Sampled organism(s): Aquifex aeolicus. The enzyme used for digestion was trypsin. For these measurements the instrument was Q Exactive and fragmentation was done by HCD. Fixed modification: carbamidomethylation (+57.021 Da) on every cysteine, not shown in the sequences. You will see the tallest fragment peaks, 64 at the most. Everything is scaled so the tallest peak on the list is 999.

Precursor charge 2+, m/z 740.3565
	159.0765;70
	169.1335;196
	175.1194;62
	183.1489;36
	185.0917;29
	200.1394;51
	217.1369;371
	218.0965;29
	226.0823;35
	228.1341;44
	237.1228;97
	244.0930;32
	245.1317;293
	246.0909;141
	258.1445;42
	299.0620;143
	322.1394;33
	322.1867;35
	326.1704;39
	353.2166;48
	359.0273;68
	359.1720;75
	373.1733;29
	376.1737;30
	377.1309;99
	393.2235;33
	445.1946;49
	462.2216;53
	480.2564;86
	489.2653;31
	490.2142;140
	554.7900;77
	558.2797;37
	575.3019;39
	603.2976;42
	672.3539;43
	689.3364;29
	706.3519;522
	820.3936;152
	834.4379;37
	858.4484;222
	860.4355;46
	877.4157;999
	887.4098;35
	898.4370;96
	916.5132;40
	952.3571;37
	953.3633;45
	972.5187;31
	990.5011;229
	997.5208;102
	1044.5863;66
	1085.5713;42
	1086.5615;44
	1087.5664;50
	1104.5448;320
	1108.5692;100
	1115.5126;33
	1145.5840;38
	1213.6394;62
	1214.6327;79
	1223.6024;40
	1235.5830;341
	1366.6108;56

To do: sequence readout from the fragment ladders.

Charge 2+ and m/z 740.3565 put the neutral mass of the precursor at 1478.698 Da.

In the y series, reading runs from the C-terminus and begins at water plus a proton (19.018):
y1 175.1194: +156.1016 = R
y2 322.1867: +147.0673 = F
y3 393.2235: +71.0368 = A
y4 480.2564: +87.0329 = S
y6 706.3519: +226.0955 = maybe E + P; order not shown
y7 820.3936: +114.0417 = N
y8 877.4157: +57.0221 = G
y9 990.5011: +113.0854 = L/I
y10 1104.5448: +114.0437 = N
y11 1235.5830: +131.0382 = M
y12 1366.6108: +131.0278 = M
How far from the last y ion to MH+? 113.09 = L/I

b ions: N-terminus first, starting mass one proton (1.007):
b2 245.1317: +244.1244 = maybe F + P, or L/I + M; order not shown
b3 376.1737: +131.0420 = M
b4 490.2142: +114.0405 = N
b5 603.2976: +113.0834 = L/I

These singly charged ions give only part of the sequence: LMMNLGN(226.0955 Da)SAFR. L stands for leucine or isoleucine, which have the same mass.

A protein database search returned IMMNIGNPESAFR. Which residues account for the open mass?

226.0955 Da is PE, whose residues add up to 226.095.
Peptide mass: 1478.701 Da (calculated).

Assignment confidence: 0.99
Peak assignments:
* 159.0765 = SA internal
* 175.1194 = y1
* 200.1394 = NI-CO internal
* 217.1369 = a2
* 218.0965 = MN-CO internal
* 228.1341 = NI internal
* 245.1317 = b2
* 246.0909 = MN internal
* 322.1867 = y2
* 359.1720 = MNI internal
* 376.1737 = b3
* 377.1309 = MMN internal
* 393.2235 = y3
* 462.2216 = a4
* 480.2564 = y4
* 490.2142 = b4
* 575.3019 = a5
* 603.2976 = b5
* 706.3519 = y6
* 820.3936 = y7
* 877.4157 = y8
* 990.5011 = y9
* 1104.5448 = y10
* 1235.5830 = y11
* 1366.6108 = y12